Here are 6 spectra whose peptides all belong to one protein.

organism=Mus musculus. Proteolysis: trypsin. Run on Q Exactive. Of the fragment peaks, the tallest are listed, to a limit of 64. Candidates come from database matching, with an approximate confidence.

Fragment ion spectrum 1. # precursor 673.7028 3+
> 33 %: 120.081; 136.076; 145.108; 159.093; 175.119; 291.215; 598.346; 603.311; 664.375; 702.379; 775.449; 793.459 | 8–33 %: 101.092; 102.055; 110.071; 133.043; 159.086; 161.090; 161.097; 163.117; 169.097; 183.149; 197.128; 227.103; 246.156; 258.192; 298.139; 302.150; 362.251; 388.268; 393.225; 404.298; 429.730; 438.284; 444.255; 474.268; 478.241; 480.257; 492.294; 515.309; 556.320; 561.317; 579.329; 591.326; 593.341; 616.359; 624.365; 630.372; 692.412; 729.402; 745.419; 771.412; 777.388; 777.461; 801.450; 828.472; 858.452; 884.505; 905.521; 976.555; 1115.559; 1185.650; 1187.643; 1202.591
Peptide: (itraq4)-ESLEVVNQAQLALSFAR
ID confidence: confident
Marked peaks:
175.119	y1
246.156	y2
393.225	y3
480.257	y4
593.341	y5
664.375	y6
777.461	y7
905.521	y8
976.555	y9
474.268	b3
603.311	b4
702.379	b5
801.450	b6
444.255	y8-H2O(2+)
102.055	Imm-E
120.081	Imm-F
145.108	tag ion

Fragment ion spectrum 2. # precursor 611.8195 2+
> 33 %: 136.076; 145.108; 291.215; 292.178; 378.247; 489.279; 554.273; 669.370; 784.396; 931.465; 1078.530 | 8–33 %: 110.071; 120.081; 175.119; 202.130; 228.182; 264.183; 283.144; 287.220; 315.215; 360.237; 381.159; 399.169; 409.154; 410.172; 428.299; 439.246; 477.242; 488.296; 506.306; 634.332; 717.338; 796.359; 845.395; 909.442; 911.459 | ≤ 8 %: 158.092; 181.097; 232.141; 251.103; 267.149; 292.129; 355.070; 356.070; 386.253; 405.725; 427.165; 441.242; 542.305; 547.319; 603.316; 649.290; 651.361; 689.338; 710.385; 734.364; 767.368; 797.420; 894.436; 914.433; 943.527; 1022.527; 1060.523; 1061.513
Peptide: (itraq4)-FFDYQSK(itraq4)
ID confidence: confident
Marked peaks:
291.215	y1
378.247	y2
506.306	y3
669.370	y4
784.396	y5
931.465	y6
292.178	b1
439.246	b2
554.273	b3
717.338	b4
845.395	b5
360.237	y2-H2O
488.296	y3-H2O
489.279	y3-NH3
651.361	y4-H2O
767.368	y5-NH3
264.183	a1
689.338	a4
292.129	int YQ
120.081	Imm-F
136.076	Imm-Y
145.108	tag ion

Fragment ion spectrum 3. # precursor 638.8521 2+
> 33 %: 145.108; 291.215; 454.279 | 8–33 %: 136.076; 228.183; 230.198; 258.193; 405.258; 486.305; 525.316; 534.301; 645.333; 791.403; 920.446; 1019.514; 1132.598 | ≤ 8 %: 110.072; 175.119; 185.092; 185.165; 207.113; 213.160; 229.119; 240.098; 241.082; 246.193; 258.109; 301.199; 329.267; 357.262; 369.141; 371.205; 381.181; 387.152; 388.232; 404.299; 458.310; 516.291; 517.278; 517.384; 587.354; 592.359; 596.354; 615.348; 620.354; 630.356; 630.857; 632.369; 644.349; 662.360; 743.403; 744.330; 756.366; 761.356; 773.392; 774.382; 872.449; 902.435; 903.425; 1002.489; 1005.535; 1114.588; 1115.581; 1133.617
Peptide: (itraq4)-LVEEQENK(itraq4)
ID confidence: confident
Marked peaks:
291.215	y1
405.258	y2
534.301	y3
662.360	y4
791.403	y5
920.446	y6
1019.514	y7
258.193	b1
357.262	b2
486.305	b3
615.348	b4
743.403	b5
872.449	b6
388.232	y2-NH3
516.291	y3-H2O
517.278	y3-NH3
644.349	y4-H2O
645.333	y4-NH3
773.392	y5-H2O
774.382	y5-NH3
902.435	y6-H2O
903.425	y6-NH3
1002.489	y7-NH3
230.198	a1
329.267	a2
458.310	a3
587.354	a4
229.119	int VE
240.098	int EQ-H2O
258.109	int EQ
369.141	int EEQ-H2O
387.152	int EEQ
145.108	tag ion

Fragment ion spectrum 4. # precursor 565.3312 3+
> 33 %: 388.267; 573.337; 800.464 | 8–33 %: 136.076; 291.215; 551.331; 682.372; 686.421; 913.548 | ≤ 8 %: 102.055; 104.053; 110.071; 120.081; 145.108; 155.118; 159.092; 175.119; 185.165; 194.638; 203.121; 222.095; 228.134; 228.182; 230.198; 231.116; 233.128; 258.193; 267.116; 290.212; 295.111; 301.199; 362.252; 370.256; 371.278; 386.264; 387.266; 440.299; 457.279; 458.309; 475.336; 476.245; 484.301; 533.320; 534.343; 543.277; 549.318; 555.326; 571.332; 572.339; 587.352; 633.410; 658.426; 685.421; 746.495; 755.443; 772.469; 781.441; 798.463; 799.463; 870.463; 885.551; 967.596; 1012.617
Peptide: (itraq4)-ILSDLNLVMYPK(itraq4)
ID confidence: confident
Marked peaks:
291.215	y1
388.267	y2
194.638	y2(2+)
551.331	y3
682.372	y4
781.441	y5
258.193	b1
371.278	b2
458.309	b3
573.337	b4
686.421	b5
800.464	b6
913.548	b7
1012.617	b8
370.256	y2-H2O
533.320	y3-H2O
440.299	b3-H2O
555.326	b4-H2O
230.198	a1
658.426	a5
772.469	a6
885.551	a7
203.121	int VM-CO
228.134	int LN
231.116	int VM
267.116	int MY-CO
295.111	int MY
104.053	Imm-M
136.076	Imm-Y
145.108	tag ion

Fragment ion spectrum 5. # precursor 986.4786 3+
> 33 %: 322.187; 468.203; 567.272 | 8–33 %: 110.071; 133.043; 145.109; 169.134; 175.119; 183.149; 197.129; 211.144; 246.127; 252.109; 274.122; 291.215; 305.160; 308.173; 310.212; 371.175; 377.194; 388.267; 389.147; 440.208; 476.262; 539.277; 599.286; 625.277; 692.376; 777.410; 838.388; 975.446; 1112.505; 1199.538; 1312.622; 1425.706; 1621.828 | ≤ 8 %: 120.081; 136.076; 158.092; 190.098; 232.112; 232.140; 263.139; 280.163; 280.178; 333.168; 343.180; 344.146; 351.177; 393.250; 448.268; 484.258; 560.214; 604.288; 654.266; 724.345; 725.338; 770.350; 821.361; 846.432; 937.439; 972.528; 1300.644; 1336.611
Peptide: (itraq4)-YC(cam)VPLC(cam)IDGNPVLLSHHNVMGDFR
ID confidence: confident
Marked peaks:
175.119	y1
322.187	y2
625.277	y5
724.345	y6
838.388	y7
975.446	y8
1112.505	y9
1199.538	y10
1312.622	y11
1425.706	y12
1621.828	y14
308.173	b1
468.203	b2
567.272	b3
777.410	b5
937.439	b6
1336.611	b10
158.092	y1-NH3
305.160	y2-NH3
821.361	y7-NH3
280.178	a1
440.208	a2
539.277	a3
169.134	int VP-CO
183.149	int PL-CO
197.129	int VP
211.144	int PL
246.127	int LC(cam)-CO
252.109	int HN
274.122	int LC(cam)
310.212	int VPL
351.177	int HNV
371.175	int PLC(cam)
389.147	int C(cam)ID
484.258	int PLC(cam)I
599.286	int PLC(cam)ID
110.071	Imm-H
120.081	Imm-F
133.043	Imm-C(cam)
136.076	Imm-Y
145.109	tag ion

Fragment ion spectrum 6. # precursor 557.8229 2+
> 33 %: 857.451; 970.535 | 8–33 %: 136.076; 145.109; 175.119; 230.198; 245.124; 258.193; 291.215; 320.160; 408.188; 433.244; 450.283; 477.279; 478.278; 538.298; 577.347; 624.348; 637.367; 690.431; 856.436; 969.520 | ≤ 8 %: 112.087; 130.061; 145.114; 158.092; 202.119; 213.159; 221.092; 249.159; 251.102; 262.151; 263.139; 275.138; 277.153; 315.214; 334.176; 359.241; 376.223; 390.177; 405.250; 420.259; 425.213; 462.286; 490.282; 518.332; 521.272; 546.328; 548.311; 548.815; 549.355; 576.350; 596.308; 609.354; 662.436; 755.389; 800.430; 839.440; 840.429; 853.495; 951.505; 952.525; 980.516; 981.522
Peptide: (itraq4)-LGYVIYSR
ID confidence: confident
Marked peaks:
175.119	y1
262.151	y2
425.213	y3
538.298	y4
637.367	y5
800.430	y6
857.451	y7
258.193	b1
315.214	b2
478.278	b3
577.347	b4
690.431	b5
853.495	b6
158.092	y1-NH3
245.124	y2-NH3
408.188	y3-NH3
521.272	y4-NH3
839.440	y7-H2O
840.429	y7-NH3
230.198	a1
450.283	a3
549.355	a4
662.436	a5
548.815	parent-H2O(2+)
213.159	int VI
221.092	int GY
249.159	int IY-CO
251.102	int YS
263.139	int YV
277.153	int IY
320.160	int GYV
376.223	int YVI
433.244	int GYVI
112.087	Imm-R-NH3
136.076	Imm-Y
145.109	tag ion

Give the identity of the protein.
F-actin-capping protein subunit alpha-3 (Capza3, P70190).

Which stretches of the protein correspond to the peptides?
YCVPLCIDGNPVLLSHHNVMGDFR (59-82), FFDYQSK (83-89), ESLEVVNQAQLALSFAR (211-227), LVEEQENK (228-235), ILSDLNLVMYPK (272-283), LGYVIYSR (284-291).

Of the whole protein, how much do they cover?
In residues: 76 of 299, or 25%.